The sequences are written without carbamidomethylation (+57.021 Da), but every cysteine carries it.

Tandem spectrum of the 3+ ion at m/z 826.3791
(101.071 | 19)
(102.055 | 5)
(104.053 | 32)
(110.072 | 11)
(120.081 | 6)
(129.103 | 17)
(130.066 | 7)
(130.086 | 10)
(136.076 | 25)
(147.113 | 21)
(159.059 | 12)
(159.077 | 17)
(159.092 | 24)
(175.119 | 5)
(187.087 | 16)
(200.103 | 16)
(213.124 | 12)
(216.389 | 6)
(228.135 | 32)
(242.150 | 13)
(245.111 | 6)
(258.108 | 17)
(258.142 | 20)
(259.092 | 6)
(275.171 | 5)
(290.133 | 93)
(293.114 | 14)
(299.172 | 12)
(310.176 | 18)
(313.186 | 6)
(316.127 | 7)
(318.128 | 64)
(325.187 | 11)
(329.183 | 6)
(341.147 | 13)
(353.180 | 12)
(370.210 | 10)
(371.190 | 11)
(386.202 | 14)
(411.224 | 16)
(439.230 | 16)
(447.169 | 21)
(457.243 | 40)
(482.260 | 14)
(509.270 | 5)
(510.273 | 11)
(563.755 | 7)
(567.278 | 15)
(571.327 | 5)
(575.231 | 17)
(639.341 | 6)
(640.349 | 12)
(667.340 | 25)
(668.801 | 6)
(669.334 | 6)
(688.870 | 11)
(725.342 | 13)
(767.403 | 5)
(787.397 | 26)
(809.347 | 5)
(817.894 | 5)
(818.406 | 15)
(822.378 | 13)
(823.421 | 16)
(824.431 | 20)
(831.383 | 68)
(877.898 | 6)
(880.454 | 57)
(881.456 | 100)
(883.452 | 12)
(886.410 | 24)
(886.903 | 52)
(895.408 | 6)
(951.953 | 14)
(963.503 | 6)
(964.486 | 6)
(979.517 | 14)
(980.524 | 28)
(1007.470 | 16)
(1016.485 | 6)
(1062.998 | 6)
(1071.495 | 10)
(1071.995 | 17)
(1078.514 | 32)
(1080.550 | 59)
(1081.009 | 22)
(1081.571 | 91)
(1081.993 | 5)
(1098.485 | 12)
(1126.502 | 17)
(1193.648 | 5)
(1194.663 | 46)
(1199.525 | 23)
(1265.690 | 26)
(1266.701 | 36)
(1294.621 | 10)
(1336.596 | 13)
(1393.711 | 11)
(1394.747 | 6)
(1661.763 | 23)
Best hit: MWEQIQPDLHTNDQCVATYK (confidence 99%)
PTMs: only the fixed ones | Precursor error: +0.1 ppm | Explained intensity: 40% | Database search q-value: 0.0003 | Protein: Aminoacyl tRNA synthetase complex interacting multifunctional protein 1 (AIMP1, A0A8V0XU23) | Location: 299-318 | Order not fixed by the main ion series: M1-W2, P7-D8, N12-V16
Peak labels: y1 at 147.113; y2 at 310.176; y3 at 411.224; y4 at 482.260; y9 at 1098.485; y10 at 1199.525; y11 at 1336.596; y11^2+ at 668.801; y12^2+ at 725.342; y14 at 1661.763; y14^2+ at 831.383; y15^2+ at 895.408; y16^2+ at 951.953; b2 at 318.128; b3 at 447.169; b4 at 575.231; y1-H2O at 129.103; y1-NH3 at 130.086; y14-H2O^2+ at 822.378; y15-H2O^2+ at 886.410; y15-NH3^2+ at 886.903; y17-NH3^2+ at 1007.470; y18-H2O^2+ at 1071.495; y18-NH3^2+ at 1071.995; a2 at 290.133; int. QPD at 341.147; int. EQI-H2O at 353.180; int. QIQ at 370.210; int. EQI at 371.190; imm(Q) at 101.071; imm(E) at 102.055; imm(M) at 104.053; imm(H) at 110.072; imm(Y) at 136.076; imm(W) at 159.092
Probably co-isolated: SAVQAITVGGVGTSQFK [z=2] - b2 at 159.077; b4 at 386.202; b5 at 457.243; y4 at 509.270; y6 at 667.340; y9 at 880.454; y10 at 979.517; y12 at 1193.648

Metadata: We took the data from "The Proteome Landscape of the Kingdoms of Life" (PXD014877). Automated in-StageTip (PreOmics iST) lysis, reduction and alkylation at 95 °C, trypsin/LysC digestion; eukaryotic peptides fractionated into 8 high-pH reversed-phase fractions; nanoLC on uPAC micropillar columns, label-free DDA on Q Exactive HF-X. Sample details: organism: Gallus gallus; fraction: high-pH fraction 7. Digest: trypsin. Frag. method: HCD.